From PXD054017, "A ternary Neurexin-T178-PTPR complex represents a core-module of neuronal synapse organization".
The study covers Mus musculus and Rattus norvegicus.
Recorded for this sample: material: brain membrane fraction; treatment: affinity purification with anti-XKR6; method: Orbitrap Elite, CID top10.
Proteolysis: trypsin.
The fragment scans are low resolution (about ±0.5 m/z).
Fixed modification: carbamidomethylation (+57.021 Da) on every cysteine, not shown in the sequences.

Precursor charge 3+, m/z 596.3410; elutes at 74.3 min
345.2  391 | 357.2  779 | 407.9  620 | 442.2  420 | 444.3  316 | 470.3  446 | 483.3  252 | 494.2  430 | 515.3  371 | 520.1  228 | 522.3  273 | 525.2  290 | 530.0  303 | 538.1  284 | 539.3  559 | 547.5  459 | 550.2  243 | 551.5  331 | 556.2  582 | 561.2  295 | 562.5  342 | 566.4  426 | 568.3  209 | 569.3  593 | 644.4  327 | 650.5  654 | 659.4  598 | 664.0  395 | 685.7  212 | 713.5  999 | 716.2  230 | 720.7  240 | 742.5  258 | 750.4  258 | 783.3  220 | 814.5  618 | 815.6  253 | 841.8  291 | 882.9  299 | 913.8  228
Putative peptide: (fo)-TINILQYVTPTAVGIR (confidence 0.75) or T(fo)INILQYVTPTAVGIR (confidence 0.10)
Positional isomers that this scan does not fully resolve.
Precursor neutral mass: 1786.001 Da
Ion assignments for the leading candidate: 345.2 y3, 444.3 y4, 515.3 y5, 713.5 y7, 814.5 y8, 407.9 y8^2, 659.4 y12^2, 716.2 y13^2, 357.2 b3, 470.3 b4, 538.1 b9^2, 750.4 b14^2, 815.6 y8 13C